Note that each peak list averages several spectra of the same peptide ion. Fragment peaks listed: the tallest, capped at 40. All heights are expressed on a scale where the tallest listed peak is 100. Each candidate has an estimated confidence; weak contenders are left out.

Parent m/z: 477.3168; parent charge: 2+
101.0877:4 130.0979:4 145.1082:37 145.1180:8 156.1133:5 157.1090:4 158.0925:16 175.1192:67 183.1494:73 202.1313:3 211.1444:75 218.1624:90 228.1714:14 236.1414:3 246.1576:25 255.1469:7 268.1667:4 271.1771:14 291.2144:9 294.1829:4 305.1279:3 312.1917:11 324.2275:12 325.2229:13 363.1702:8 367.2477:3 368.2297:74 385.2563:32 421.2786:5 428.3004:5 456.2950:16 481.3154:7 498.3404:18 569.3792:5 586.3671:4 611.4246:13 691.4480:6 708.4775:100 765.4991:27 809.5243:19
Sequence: [+144.1021]-TPLLPLR
Chance of being right: 99%
Modifications: an iTRAQ 4-plex tag on the N-terminus; Molecular formula: C42[13C]3H80N11[15N]O10; Bonds covered: 5 of 6
Annotated peaks: tag ion (145.1082), y1-H2O (157.1090), y1-NH3 (158.0925), y1 (175.1192), int. PL-CO (183.1494), int. PL (211.1444), a1 (218.1624), b1 (246.1576), y2-NH3 (271.1771), int. PLL (324.2275), y3-H2O (367.2477), y3-NH3 (368.2297), y3 (385.2563), int. PLLP (421.2786), a3 (428.3004), b3 (456.2950), y4-NH3 (481.3154), y4 (498.3404), b4 (569.3792), y5 (611.4246), y6-NH3 (691.4480), y6 (708.4775)

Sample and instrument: This one is from Arabidopsis thaliana. How were the ions fragmented? By HCD.